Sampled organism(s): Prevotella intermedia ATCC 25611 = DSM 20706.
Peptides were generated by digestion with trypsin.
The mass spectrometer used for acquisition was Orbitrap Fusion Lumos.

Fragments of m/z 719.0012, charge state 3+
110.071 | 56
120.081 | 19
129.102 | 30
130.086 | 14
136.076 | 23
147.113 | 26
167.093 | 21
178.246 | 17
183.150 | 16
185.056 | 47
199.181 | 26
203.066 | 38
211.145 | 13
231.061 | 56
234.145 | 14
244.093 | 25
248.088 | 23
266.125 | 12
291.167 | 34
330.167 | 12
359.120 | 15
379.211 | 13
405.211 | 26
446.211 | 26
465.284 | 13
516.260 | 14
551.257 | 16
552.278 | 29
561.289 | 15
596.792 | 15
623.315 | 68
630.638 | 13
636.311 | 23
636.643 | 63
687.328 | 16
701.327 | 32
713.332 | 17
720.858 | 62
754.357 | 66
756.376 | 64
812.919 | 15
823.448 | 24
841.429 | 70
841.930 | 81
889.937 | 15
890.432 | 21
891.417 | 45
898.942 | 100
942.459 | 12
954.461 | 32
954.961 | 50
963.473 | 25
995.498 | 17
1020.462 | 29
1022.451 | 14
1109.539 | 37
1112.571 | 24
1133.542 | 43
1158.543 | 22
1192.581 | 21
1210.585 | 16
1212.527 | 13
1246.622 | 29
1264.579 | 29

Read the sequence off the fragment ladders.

A precursor at m/z 719.0012 with charge 3+ means a neutral mass of 2153.982 Da.

Reading from the C-terminal end, the y series starts at water plus a proton (19.018):
y1 147.113: +128.095 = K
y2 234.145: +87.032 = S
y3 291.167: +57.022 = G
y4 405.211: +114.044 = N
y5 552.278: +147.067 = F
y6 623.315: +71.037 = A
y7 754.357: +131.042 = M
y8 891.417: +137.060 = H
y9 1020.462: +129.045 = E
y10 1133.542: +113.080 = L/I
y11 1246.622: +113.080 = L/I
The last y ion falls 908.37 short of MH+, which corresponds to a gap (residues unknown)

The b-ion series, read from the N-terminus, with a start of 1.007 (one proton):
b2 231.061: +230.054 = tentatively D + D
b3 359.120: +128.059 = Q
b? 1022.451: +663.331 = a gap (residues unknown)
b? 1264.579: +242.128 = a gap (could be E + L/I, or K + N, in either order)

Joining the ladders at b 359.120 and y 1246.622: 550.25 = a gap (residues unknown)

Reading, N- to C-terminus: {230.054}Q{550.25}LLEHMAFNGSK (unresolved stretches are given as masses). I and L are not distinguished.

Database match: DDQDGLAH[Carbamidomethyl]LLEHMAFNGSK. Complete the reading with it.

230.054: DD, 230.054 by calculation
550.25: DGLAH[Carbamidomethyl], 550.250 by calculation
The peptide's calculated mass is 2153.980 Da.

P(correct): 90%
Fragment matches: 110.071 is Imm-H, 120.081 is Imm-F, 129.102 is y1-H2O, 130.086 is y1-NH3, 147.113 is y1, 203.066 is a2, 231.061 is b2, 234.145 is y2, 244.093 is int. DQ, 266.125 is int. AH[Carbamidomethyl], 291.167 is y3, 359.120 is b3, 379.211 is int. LAH[Carbamidomethyl], 405.211 is y4, 446.211 is y8 2+, 552.278 is y5, 623.315 is y6, 701.327 is b12 2+, 713.332 is parent-NH3 3+, 720.858 is y12 2+, 754.357 is y7, 756.376 is y13 2+, 812.919 is y14 2+, 841.429 is y15 2+, 841.930 is y15 2+ iso1, 889.937 is y16-H2O 2+, 890.432 is y16-NH3 2+, 891.417 is y8, 898.942 is y16 2+, 954.461 is y17-NH3 2+, 954.961 is y17-NH3 2+ iso1, 1020.462 is y9, 1022.451 is b9, 1133.542 is y10, 1246.622 is y11, 1264.579 is b11